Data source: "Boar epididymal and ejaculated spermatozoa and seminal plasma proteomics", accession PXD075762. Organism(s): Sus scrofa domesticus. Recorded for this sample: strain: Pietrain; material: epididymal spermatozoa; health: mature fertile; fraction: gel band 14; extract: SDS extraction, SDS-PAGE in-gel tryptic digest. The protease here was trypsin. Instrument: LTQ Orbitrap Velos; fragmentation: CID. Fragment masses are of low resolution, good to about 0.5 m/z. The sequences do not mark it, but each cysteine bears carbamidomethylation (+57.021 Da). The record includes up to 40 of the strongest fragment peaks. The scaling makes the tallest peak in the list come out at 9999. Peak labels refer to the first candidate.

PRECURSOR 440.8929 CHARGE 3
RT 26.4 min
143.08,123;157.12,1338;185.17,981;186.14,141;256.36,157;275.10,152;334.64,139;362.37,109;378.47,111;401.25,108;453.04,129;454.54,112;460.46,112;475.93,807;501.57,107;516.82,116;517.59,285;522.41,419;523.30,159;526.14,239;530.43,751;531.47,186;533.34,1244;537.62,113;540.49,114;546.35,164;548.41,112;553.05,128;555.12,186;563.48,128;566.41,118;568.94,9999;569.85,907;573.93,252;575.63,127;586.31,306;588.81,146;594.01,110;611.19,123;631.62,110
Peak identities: 157.12 a2 or y1-H2O, 185.17 b2, 475.93 y7²⁺, 533.34 y8²⁺, 568.94 y9²⁺, 573.93 b10²⁺
Match: ALADTENFRQR (0.90)
Modifications: none
Mass error: -1.0 ppm
Observed mass: 1319.657 Da